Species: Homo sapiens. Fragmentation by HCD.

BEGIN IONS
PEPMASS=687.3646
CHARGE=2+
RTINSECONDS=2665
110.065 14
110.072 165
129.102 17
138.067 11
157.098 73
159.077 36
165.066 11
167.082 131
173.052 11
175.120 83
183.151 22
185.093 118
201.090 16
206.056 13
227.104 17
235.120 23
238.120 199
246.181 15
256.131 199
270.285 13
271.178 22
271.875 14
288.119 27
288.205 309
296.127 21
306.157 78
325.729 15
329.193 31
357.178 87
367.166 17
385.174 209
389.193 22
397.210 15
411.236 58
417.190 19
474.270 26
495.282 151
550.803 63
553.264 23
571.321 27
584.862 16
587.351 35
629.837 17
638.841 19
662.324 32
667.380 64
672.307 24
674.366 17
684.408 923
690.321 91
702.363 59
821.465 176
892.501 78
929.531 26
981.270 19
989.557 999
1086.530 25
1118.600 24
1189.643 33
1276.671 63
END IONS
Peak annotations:
- y1 +R, 175.120
- y2 +L, 288.205
- y4 +GE, 474.270
- y5 +L, 587.351
- y6 +P, 684.408
- y7 +H, 821.465
- y7 2+, 411.236
- y8 +A, 892.501
- y9 +P, 989.557
- y9 2+, 495.282
- y10 +E, 1118.600
- y11 +A, 1189.643
- y12 +S, 1276.671
- y12 2+, 638.841
- b2 +PS, 185.093
- b3 +A, 256.131
- b4 +E, 385.174
- b6 +PA, 553.264
- b7 +H, 690.321
- b11, 1086.530
- y2-NH3, 271.178
- y6-NH3, 667.380
- y10-H2O 2+, 550.803
- y12-H2O 2+, 629.837
- b2-H2O, 167.082
- b3-H2O, 238.120
- b4-H2O, 367.166
- b7-H2O, 672.307
- a2, 157.098
- a4, 357.178
- a7, 662.324
- int. SA, 159.077
- int. AE, 201.090
- int. EP, 227.104
- int. HP, 235.120
- int. SAE, 288.119
- int. PAH, 306.157
- int. PLGE, 397.210
- immonium H, 110.072
Peptide: PSAEPAHPLGELR - 0.99
Modifications: none
Chemical formula: C60H96N18O19
Calculated monoisotopic mass: 1372.7099 Da
Error: +3.4 ppm
Explained intensity: 92%
Source protein: Zinc finger and BTB domain-containing protein 39 (ZBTB39, O15060)
Species: Homo sapiens
Measured neutral mass: 1372.715 Da